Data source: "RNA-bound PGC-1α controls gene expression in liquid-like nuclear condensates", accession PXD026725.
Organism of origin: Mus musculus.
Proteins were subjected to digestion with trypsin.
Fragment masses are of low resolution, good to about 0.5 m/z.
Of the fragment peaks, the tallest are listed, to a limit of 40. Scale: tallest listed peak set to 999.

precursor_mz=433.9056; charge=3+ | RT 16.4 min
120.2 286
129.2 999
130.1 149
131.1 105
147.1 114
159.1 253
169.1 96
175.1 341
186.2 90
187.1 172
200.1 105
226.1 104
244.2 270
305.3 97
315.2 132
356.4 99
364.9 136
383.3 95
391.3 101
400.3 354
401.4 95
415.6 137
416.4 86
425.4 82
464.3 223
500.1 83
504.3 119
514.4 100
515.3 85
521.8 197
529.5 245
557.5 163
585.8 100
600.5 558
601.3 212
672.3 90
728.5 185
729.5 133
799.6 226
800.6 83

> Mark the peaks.
ion	m/z
a2	159.1
b2-H2O	169.1
y1	175.1
b2	187.1
y6(2+)	364.9
y3-NH3	383.3
y3	400.3
y3+i	401.4
y9(2+)	464.3
y10(2+)	521.8
y4	529.5
y11(2+)	557.5
y5	600.5
y5+i	601.3
y6	728.5
y7	799.6
y7+i	800.6

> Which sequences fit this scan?
1. VSADGAAKAEPKR (99%)